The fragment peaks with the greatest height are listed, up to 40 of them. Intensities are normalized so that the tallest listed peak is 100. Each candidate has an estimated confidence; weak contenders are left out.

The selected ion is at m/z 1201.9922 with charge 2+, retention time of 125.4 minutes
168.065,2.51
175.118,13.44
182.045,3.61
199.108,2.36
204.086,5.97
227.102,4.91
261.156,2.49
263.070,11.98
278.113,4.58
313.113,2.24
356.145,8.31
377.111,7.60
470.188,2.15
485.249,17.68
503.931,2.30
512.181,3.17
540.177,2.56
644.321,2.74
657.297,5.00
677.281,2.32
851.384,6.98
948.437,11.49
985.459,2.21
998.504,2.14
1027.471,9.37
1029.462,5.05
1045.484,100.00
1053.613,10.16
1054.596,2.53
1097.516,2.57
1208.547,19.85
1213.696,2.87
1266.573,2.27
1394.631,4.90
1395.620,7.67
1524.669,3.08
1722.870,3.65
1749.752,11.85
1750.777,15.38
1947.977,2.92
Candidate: DM(ox)NYNPEEWYPPGHGDFYR
ID confidence: 99%
Modified residues: oxidation on M2 | Formula: C109H139N27O34S | Theoretical neutral mass: 2401.9698 Da | Mass error: +0.0 ppm | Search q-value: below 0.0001 | Protein's organism: Schistosoma mansoni | Measured neutral mass: 2401.970 Da | Order not fixed by the main ion series: D1-M2, P6-E8, G13-H14, G15-D16, F17-Y18
Peak identities: 175.118 = y1 | 199.108 = PE-CO internal | 227.102 = PE internal | 263.070 = b2 | 278.113 = NY internal | 313.113 = b3-CH4SO | 356.145 = PEE internal | 377.111 = b3 | 470.188 = NPEE internal | 485.249 = y3 | 512.181 = a4 | 540.177 = b4 | 657.297 = y5 | 851.384 = y7 | 948.437 = y8 | 1027.471 = y9-H2O | 1045.484 = y9 | 1208.547 = y10 | 1394.631 = y11 | 1749.752 = y14

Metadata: Species: Schistosoma mansoni. Sample conditions: material: male head; time: adult, 45 days after mouse infection; sex: male. Cleavage enzyme: trypsin.